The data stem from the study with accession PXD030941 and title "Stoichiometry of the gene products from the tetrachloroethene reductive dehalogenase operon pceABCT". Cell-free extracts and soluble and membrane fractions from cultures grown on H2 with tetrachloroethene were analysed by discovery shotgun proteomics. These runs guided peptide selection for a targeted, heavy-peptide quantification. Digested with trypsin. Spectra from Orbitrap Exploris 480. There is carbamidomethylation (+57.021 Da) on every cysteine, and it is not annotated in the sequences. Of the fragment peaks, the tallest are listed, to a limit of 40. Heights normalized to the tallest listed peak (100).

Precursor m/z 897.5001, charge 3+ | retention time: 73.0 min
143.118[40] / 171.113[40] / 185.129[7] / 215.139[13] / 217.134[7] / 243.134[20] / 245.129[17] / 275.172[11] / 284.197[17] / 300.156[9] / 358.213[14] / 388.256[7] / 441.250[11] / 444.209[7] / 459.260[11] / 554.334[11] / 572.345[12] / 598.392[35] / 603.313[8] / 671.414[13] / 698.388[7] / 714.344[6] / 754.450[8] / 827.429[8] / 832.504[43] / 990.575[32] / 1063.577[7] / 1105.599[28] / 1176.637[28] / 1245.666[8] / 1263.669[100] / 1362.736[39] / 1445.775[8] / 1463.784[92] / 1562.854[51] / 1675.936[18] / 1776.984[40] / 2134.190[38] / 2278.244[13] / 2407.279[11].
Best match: AVIEGSPFITLVTVSADGTPHPIIAGK 99%
Calculated mass: 2689.4691 Da
Precursor error: +3.5 ppm
Backbone bonds with an ion: 17 of 26
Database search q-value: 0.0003
Measured neutral mass: 2689.478 Da
Fragment assignments: 275.17 = y3; 388.26 = y4; 598.39 = y6; 832.50 = y8; 990.58 = y10; 1105.60 = y11; 1176.64 = y12; 1263.67 = y13; 1362.74 = y14; 1463.78 = y15; 1562.85 = y16; 1675.94 = y17; 1776.98 = y18; 2134.19 = y21; 2278.24 = y23; 2407.28 = y24; 171.11 = b2; 284.20 = b3; 1245.67 = y13-H2O; 1445.78 = y15-H2O; 143.12 = a2; 185.13 = int. IA; 215.14 = int. IT; 217.13 = int. PF-CO; 243.13 = int. IE; 245.13 = int. PF; 300.16 = int. IEG; 358.21 = int. PFI; 459.26 = int. PFIT; 572.35 = int. PFITL; 671.41 = int. PFITLV